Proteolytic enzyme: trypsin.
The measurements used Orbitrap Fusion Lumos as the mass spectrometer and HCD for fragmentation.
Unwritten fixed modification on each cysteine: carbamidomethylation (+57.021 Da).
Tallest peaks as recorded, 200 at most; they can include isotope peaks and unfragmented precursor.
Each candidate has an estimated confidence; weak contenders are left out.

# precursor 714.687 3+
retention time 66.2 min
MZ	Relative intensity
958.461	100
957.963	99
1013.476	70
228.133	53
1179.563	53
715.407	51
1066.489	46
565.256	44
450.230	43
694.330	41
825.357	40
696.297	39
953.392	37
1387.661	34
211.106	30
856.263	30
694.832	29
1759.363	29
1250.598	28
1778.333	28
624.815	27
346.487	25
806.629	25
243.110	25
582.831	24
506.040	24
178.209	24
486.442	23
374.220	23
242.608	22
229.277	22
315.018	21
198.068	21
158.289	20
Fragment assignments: 450.230 y4, 565.256 y5 +D, 696.297 y6 +M, 953.392 y8 +EQ, 1066.489 y9 +L, 1179.563 y10 +L, 1250.598 y11 +A, 1387.661 y12 +H, 694.330 y12++, 957.963 y17++, 228.133 b2 +VQ, 1013.476 y18-NH3++, 211.106 b2-NH3, 694.832 y12++ isotope, 958.461 y17++ isotope
Proposed peptides:
1. VQDLDAIHALLEQMDSSTR (99%)
Elemental formula: C89H148N26O33S; Monoisotopic mass: 2141.0423 Da; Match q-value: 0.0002; Residues the ladder does not order: V1-Q2, D3-I7, E12-Q13, S16-R19